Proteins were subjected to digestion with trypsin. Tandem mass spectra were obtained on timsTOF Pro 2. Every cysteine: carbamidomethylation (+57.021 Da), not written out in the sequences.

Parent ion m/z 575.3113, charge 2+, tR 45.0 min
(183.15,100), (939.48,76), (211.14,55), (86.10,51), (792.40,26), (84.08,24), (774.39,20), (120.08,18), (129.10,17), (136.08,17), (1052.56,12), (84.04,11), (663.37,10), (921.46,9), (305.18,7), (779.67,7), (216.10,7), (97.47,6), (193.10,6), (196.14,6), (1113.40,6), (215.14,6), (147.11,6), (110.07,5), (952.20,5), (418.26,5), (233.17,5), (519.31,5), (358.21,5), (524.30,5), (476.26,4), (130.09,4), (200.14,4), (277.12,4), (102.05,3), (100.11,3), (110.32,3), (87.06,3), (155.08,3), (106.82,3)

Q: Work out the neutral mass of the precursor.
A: 1148.608 Da, i.e. (m/z − 1.00728) × 2.

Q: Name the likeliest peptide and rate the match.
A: PLFESGTLGTK [99%]

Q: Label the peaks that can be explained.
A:
* 84.04 = Imm-E-18
* 84.08 = Imm-K-17
* 86.10 = Imm-L/I
* 102.05 = Imm-E
* 120.08 = Imm-F
* 129.10 = y1-18
* 130.09 = y1-17
* 147.11 = y1
* 183.15 = a2
* 211.14 = b2
* 215.14 = TL internal
* 277.12 = FE internal
* 305.18 = y3
* 358.21 = b3
* 418.26 = y4
* 519.31 = y5
* 663.37 = y7
* 774.39 = y8-18
* 792.40 = y8
* 921.46 = y9-18
* 939.48 = y9
* 1052.56 = y10

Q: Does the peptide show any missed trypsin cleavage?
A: It has none.